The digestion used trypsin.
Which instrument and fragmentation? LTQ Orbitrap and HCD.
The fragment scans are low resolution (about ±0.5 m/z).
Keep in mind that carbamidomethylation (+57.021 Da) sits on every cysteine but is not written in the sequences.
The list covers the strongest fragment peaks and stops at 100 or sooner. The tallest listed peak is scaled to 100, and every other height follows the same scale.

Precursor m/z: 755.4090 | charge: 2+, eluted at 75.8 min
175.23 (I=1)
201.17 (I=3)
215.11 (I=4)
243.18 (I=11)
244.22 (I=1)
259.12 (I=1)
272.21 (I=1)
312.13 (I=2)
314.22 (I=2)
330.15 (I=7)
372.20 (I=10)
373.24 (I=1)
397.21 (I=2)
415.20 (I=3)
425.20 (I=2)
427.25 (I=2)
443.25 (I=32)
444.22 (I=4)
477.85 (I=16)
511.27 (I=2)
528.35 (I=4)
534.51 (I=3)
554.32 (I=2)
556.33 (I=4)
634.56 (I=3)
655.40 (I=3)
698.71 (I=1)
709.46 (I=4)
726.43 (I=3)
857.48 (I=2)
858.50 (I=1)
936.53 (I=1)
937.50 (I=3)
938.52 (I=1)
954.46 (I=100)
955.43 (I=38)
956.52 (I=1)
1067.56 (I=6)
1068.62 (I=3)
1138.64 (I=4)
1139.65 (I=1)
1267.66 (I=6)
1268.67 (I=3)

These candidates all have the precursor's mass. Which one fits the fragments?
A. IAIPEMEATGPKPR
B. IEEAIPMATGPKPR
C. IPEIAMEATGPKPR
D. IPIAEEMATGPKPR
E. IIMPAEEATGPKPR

B, IEEAIPMATGPKPR.

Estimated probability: 99%
Explained peaks: 215.11 = a2, 243.18 = b2, 272.21 = y2, 372.20 = b3, 373.24 = b3 13C, 415.20 = a4, 425.20 = b4-18, 443.25 = b4, 444.22 = b4 13C, 477.85 = y9^2, 528.35 = a5, 534.51 = y10^2, 554.32 = y5, 556.33 = b5, 634.56 = y12^2, 655.40 = y6, 709.46 = y7-17, 726.43 = y7, 936.53 = y9-18, 937.50 = y9-17, 954.46 = y9, 955.43 = y9 13C, 1067.56 = y10, 1068.62 = y10 13C, 1138.64 = y11, 1139.65 = y11 13C, 1267.66 = y12, 1268.67 = y12 13C